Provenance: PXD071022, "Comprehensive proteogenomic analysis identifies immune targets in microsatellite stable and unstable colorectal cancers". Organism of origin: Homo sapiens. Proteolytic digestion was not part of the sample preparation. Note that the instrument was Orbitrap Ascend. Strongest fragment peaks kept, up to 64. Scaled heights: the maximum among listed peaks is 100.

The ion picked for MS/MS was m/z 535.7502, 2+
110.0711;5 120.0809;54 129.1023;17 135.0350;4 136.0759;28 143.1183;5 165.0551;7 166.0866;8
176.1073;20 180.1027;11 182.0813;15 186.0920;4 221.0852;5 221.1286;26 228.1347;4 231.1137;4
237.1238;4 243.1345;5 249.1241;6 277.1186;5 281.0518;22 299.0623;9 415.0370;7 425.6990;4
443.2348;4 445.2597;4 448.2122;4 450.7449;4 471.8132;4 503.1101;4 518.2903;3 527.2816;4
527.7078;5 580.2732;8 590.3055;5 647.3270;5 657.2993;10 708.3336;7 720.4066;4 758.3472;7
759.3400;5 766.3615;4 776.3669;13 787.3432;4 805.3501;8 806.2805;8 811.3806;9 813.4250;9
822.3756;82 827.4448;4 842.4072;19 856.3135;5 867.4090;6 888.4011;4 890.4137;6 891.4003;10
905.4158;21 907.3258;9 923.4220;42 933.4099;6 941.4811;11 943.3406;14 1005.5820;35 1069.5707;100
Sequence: FTNQREEF
Certainty: 99%
Chemical formula: C47H67N13O16 | Monoisotopic mass: 1069.4829 Da | Precursor error: +2.8 ppm | Backbone bonds with an ion: 7 of 7 | Observed mass: 1069.486 Da
Assigned peaks: 822.38: y6; 120.08: immonium F; 923.42: y7; 221.13: a2; 905.42: b7; 776.37: b6; 166.09: y1; 580.27: y4; 805.35: y6-NH3; 708.33: y5; 249.12: b2; 759.34: b6-NH3; 647.33: b5; 277.12: y2-H2O; 231.11: b2-H2O